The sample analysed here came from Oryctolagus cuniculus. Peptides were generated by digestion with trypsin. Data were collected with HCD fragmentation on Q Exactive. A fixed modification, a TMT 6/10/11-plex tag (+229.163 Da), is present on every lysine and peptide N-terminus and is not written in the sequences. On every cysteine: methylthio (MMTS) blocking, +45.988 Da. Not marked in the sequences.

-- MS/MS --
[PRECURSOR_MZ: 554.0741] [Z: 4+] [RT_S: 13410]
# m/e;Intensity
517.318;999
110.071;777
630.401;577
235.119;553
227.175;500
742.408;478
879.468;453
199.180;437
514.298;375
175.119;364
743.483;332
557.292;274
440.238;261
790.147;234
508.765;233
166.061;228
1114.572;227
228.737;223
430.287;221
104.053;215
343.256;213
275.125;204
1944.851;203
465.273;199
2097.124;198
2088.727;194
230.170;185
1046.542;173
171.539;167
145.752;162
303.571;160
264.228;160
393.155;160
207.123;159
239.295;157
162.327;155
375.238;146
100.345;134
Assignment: LSSLIIIMPHHVEPLER
Match confidence: 99%
Modified residues: only the fixed ones; Chemical formula: C98[13C]4H170N25[15N]O26S; Precursor mass error: +3.1 ppm; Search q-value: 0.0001; Precursor neutral mass: 2212.267 Da; Residues whose order the peaks leave open: I6-M8, V12-E13, P14-E16
Interpreted peaks:
175.119: y1 +R
514.298: y4 +PLE
742.408: y6 +VE
879.468: y7 +H
440.238: y7++
508.765: y8++ +H
557.292: y9++ +P
343.256: b1 +L
430.287: b2 +S
517.318: b3 +S
630.401: b4 +L
743.483: b5 +I
199.180: int LI-CO
207.123: int PH-CO
227.175: int LI
235.119: int PH
275.125: int HH
104.053: Imm-M
110.071: Imm-H
230.170: intact tag